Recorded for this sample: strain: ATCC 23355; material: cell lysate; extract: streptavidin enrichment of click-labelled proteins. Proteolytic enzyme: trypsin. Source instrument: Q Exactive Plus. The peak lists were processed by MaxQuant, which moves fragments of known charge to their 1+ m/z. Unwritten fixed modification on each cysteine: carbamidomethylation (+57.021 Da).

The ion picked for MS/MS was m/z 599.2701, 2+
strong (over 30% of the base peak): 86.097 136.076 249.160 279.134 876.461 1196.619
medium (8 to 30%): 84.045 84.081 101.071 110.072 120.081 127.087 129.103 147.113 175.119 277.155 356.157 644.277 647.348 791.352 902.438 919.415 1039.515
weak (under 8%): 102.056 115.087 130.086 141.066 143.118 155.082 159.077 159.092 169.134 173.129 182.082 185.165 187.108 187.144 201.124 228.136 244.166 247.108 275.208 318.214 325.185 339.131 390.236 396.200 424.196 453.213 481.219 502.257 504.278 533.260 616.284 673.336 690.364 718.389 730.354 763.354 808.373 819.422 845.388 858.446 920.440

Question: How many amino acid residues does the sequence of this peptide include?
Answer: Length: 11 residues.

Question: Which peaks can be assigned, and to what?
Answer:
- 279.13: y2
- 136.08: Y immonium
- 120.08: F immonium
- 110.07: H immonium
- 919.42: b9
- 84.05: Q-NH3 immonium
- 644.28: b7
- 101.07: Q immonium
- 791.35: b8
- 481.22: b6
- 763.35: a8
- 424.20: b5
- 616.28: a7
- 182.08: y1
- 396.20: a5

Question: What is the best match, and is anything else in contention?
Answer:
1. GSAAHGYFQPY | secure, 98%

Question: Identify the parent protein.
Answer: Catalase (DA103_10010, A0A2T4Y1M2), residues 127 to 137 (not unique: other genes encoding it, 8).

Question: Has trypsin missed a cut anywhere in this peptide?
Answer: It has none.

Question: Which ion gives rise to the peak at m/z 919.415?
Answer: At m/z 919.415 the ion is b9, which denotes the first 9 residues (GSAAHGYFQ), charge 1+.